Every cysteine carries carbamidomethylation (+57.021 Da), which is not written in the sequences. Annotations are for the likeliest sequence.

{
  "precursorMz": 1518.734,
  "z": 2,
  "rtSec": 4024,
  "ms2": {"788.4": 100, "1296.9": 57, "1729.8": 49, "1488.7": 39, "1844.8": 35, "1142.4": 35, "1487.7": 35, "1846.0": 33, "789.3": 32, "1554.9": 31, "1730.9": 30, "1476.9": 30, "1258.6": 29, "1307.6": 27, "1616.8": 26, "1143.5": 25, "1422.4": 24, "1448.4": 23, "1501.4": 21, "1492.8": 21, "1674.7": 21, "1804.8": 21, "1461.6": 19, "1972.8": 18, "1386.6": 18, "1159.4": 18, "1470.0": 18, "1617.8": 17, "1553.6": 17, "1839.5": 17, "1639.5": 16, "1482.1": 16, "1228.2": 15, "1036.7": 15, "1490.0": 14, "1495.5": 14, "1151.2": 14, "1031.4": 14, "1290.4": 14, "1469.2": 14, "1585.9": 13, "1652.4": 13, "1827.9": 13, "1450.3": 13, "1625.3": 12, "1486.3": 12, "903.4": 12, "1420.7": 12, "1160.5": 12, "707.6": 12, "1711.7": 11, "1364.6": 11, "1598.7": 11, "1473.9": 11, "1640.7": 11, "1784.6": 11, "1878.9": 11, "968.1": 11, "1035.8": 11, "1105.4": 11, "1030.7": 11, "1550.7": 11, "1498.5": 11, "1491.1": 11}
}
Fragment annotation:
m/z 788.4: y7
m/z 903.4: y8
m/z 1031.4: y9
m/z 1159.4: y10
m/z 1258.6: y11
m/z 1386.6: y12
m/z 1487.7: y13
m/z 1616.8: y14
m/z 1729.8: y15
m/z 1844.8: y16
m/z 1151.2: y20^2
m/z 1296.9: y22^2
m/z 1307.6: b11
m/z 1420.7: b12
m/z 1598.7: y14-18
m/z 789.3: y7 M+1
m/z 1160.5: y10 M+1
m/z 1488.7: y13 M+1
m/z 1617.8: y14 M+1
m/z 1730.9: y15 M+1
Possible sequences:
* TVEDYQTLNKDIETQVQQDGLWEAGR - 0.99
Calculated mass: 3035.4472 Da; Intensity explained: 45%; Bond coverage: 12 of 25; From protein: GDH/6PGL endoplasmic bifunctional protein (H6pd, Q8CFX1); Residues whose order the peaks leave open: T1-D4, Y5-Q6, T7-K10, G20-R26

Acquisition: Sample source (organism): Mus musculus. Experimental condition: material: pulmonary artery smooth muscle cells; treatment: hypoxia. The protease here was trypsin. Recorded on Orbitrap Fusion ETD. The fragment scans are low resolution (about ±0.5 m/z).